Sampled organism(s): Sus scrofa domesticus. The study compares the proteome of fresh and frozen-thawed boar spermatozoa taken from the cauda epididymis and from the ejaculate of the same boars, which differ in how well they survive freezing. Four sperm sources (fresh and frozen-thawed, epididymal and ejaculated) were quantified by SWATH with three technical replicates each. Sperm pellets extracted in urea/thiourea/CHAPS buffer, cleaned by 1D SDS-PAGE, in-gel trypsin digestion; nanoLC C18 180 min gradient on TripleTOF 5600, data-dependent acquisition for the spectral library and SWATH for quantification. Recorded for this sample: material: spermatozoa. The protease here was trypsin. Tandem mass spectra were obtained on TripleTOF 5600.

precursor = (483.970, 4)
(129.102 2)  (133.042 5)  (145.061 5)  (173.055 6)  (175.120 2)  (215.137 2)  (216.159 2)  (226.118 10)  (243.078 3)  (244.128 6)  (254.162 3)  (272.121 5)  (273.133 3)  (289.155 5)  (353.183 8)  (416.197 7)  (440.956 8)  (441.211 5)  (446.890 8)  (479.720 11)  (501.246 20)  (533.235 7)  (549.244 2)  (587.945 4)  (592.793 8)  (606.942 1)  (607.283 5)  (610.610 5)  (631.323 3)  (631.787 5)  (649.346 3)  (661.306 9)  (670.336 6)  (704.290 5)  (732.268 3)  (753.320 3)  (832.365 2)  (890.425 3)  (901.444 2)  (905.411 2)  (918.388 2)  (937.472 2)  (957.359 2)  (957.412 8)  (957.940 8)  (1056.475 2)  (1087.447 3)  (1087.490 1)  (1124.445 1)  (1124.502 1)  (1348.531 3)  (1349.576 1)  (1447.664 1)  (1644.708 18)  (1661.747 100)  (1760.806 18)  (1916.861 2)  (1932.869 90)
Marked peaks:
y12: 1661.747
prec: 1932.869
y11 3+: 501.246
y13: 1760.806
y12-NH3: 1644.708
prec-NH3 4+: 479.720
y10-NH3 2+: 661.306
y10 3+: 446.890
y9-NH3 2+: 592.793
y5 2+: 353.183
a3: 244.128
b2: 173.055
b3: 272.121
a6: 704.290
a2: 145.061
b6: 732.268
internal RP: 254.162
y1: 175.120
Best candidate: DGVC[Carbamidomethyl]YHQRPDENMRR (0.85)
Mods: carbamidomethylation on C4; Chemical formula: C77H121N29O26S2; Matched intensity: 69%; Bond coverage: 7 of 14; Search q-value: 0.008